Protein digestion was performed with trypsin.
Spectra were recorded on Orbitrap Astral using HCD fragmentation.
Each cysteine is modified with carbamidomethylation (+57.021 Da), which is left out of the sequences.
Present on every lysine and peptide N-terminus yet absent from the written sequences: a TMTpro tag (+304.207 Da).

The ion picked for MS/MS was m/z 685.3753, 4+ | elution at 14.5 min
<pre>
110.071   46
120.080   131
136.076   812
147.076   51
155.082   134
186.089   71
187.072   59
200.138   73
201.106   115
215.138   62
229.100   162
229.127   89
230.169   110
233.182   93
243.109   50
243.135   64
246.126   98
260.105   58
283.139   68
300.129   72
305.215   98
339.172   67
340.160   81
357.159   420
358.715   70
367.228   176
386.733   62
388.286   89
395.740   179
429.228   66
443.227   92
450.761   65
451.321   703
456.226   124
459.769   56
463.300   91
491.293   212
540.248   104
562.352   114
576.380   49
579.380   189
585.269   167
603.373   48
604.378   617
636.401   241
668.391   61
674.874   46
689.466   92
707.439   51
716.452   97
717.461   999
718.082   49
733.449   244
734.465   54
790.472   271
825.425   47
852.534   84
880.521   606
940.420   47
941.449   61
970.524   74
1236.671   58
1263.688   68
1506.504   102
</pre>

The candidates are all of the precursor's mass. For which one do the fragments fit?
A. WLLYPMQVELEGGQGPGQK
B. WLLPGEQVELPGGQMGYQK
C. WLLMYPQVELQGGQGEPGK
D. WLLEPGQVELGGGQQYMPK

Option: A; peptide: WLLYPMQVELEGGQGPGQK. b and y ions matched to peaks: 13 for A, 5 for B, 5 for C and 5 for D.

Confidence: 0.99
Ions assigned: 717.46 b3 | 136.08 imm(Y) | 451.32 y1 | 604.38 b2 | 880.52 b4 | 357.16 int PMQ | 790.47 y5 | 733.45 y4 | 636.40 y3 | 491.29 b1 | 579.38 y2 | 395.74 y5²⁺ | 367.23 y4²⁺ | 585.27 int PMQVE | 229.10 int PM | 155.08 int GP | 456.23 int PMQV | 201.11 int PM-CO | 562.35 y2-NH3 | 305.22 whole tag | 689.47 a3 | 463.30 a1 | 852.53 a4 | 340.16 int GQGP | 300.13 int GGQG | 186.09 int GQ | 358.72 y4-NH3²⁺ | 283.14 int QGP | 243.14 int EL | 215.14 int EL-CO | 187.07 int EG | 1236.67 b7 | 260.11 int MQ | 459.77 y6²⁺ | 243.11 int GGQ | 576.38 a2